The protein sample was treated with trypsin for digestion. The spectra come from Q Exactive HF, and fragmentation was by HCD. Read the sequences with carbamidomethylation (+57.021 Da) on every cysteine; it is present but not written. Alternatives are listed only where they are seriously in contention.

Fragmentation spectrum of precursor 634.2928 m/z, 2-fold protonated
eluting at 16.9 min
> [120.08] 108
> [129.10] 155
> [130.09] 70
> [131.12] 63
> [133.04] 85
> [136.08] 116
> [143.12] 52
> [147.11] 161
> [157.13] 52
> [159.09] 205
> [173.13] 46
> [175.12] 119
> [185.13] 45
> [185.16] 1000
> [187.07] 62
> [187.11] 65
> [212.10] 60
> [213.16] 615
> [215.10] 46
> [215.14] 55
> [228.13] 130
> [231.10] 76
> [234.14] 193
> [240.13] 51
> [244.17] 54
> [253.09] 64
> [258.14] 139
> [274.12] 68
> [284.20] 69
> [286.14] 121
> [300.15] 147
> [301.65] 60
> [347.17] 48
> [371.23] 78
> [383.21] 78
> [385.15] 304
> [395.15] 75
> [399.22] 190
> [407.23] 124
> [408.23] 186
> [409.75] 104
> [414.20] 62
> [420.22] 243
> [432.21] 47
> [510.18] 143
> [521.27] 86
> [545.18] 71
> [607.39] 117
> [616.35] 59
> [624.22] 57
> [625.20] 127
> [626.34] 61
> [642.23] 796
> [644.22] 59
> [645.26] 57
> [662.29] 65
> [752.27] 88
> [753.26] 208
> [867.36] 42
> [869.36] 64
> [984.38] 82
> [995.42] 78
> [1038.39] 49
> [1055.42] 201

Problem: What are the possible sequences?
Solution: VLADVQPCHDN [confident, 99%]

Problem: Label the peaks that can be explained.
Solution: a2 (185.16), y5 (642.23), b2 (213.16), y3 (385.15), y6-NH3 (753.26), y9 (1055.42), b4 (399.22), int(LAD) (300.15), int(PCHD) (510.18), int(VQ) (228.13), y5-NH3 (625.20), int(ADV) (286.14), y6-H2O (752.27), imm C(cam) (133.04), y8 (984.38), a4 (371.23), int(PCH) (395.15), y4 (545.18), b3 (284.20), int(DV-CO) (187.11), int(HD) (253.09), y7 (869.36), int(AD) (187.07), int(ADVQ) (414.20), b6 (626.34), y5-H2O (624.22), int(LA-CO) (157.13), y9-NH3 (1038.39), int(DV) (215.10), int(LA) (185.13)

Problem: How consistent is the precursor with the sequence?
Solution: Referenced to the computed m/z of 634.2904, the error is +3.8 ppm.